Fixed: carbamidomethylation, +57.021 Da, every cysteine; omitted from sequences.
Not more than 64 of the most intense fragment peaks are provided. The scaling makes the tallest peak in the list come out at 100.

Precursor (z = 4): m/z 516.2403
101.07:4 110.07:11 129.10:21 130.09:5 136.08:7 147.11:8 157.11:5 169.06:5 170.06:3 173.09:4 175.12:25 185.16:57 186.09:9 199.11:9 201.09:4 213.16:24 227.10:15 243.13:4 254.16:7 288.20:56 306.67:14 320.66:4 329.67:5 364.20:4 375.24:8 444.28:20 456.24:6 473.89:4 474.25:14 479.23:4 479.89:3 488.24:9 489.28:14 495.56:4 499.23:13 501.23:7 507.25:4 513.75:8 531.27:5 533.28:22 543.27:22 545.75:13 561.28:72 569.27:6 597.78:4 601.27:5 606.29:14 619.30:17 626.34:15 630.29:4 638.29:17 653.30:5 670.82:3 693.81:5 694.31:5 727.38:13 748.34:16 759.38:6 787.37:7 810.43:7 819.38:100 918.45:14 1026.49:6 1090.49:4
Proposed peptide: RPYGSPEGQDTM[+15.9949]THNSLR - 0.99
Calculated mass: 2060.9334 Da
Intensity explained: 56%
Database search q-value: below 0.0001
Precursor neutral mass: 2060.932 Da
Fragment assignments:
- 175.12: y1 +R
- 288.20: y2 +L
- 375.24: y3 +S
- 489.28: y4 +N
- 626.34: y5 +H
- 727.38: y6 +T
- 364.20: y6(2+)
- 243.13: y6(3+)
- 488.24: y8(2+) +TM[+15.9949]
- 1090.49: y9 +D
- 545.75: y9(2+)
- 638.29: y11(2+) +GQ
- 501.23: y13(3+) +PE
- 254.16: b2 +RP
- 474.25: b4 +YG
- 561.28: b5 +S
- 329.67: b6(2+) +P
- 787.37: b7 +E
- 157.11: y1-H2O
- 810.43: y7-CH4SO
- 479.23: y8-H2O(2+)
- 1026.49: y9-CH4SO
- 513.75: y9-CH4SO(2+)
- 601.27: y10-NH3(2+)
- 606.29: y11-CH4SO(2+)
- 693.81: y12-H2O(2+)
- 694.31: y12-NH3(2+)
- 456.24: b4-H2O
- 543.27: b5-H2O
- 320.66: b6-H2O(2+)
- 533.28: a5
- 759.38: a7
- 186.09: int GQ
- 199.11: int PE-CO
- 227.10: int PE
- 101.07: imm Q
- 110.07: imm H
- 136.08: imm Y
Likely co-fragmented peptide: IVAECNAVR (2+, m/z 516.27): b2 213.16, y5 619.30, y6 748.34, y7 819.38, y8 918.45

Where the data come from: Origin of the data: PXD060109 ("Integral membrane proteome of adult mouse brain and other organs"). Species: Mus musculus. Sample details: genotype: wild type; material: kidney; extract: integral membrane fraction (carbonate-extracted); time: adult. The sample was digested using trypsin.